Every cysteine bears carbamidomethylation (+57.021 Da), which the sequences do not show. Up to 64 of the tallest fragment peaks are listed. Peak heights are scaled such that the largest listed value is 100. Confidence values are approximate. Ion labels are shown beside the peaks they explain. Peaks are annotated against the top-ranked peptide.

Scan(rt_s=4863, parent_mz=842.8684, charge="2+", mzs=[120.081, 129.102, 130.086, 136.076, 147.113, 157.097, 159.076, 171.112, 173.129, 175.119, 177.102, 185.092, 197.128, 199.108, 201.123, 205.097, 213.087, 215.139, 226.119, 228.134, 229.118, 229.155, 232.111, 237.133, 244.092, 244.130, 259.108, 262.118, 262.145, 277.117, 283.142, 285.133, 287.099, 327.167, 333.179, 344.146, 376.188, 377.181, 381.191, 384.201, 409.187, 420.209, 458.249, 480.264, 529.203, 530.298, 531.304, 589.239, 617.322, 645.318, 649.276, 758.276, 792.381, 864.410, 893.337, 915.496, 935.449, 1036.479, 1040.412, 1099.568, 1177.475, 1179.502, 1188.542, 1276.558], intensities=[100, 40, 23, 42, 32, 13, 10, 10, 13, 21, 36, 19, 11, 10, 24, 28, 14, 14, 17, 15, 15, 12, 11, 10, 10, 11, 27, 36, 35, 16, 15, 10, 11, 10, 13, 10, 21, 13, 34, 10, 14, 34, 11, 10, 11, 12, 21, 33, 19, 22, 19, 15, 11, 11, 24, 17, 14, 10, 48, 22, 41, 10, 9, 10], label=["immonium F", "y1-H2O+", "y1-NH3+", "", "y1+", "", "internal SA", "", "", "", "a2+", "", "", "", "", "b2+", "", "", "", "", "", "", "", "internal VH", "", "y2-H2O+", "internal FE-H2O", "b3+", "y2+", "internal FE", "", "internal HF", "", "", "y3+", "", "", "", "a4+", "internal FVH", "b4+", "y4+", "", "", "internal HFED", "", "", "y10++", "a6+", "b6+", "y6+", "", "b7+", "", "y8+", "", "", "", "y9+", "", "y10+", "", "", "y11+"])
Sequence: GFGFVHFEDNDSADK - confident, 99%
Modified residues: none
Formula: C75H101N19O26
Theoretical neutral mass: 1683.7165 Da
Error: +3.4 ppm
Explained intensity: 60%
Bond coverage: 11 of 14
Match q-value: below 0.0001
From protein: Heterogeneous nuclear ribonucleoprotein A0b isoform X1 (hnrnpa0b, A0AC58H5Q9)
Position in protein: 141-155
Order not fixed by the main ion series: G1-F2, E8-D9, N10-D11

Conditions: The sample was taken from Danio rerio. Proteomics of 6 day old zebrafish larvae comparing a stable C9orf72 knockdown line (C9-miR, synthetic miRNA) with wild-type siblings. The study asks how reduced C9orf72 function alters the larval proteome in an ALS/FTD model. Recorded for this sample: material: whole larvae; time: 6 days post fertilization. Digested with trypsin. MS instrument: Q Exactive.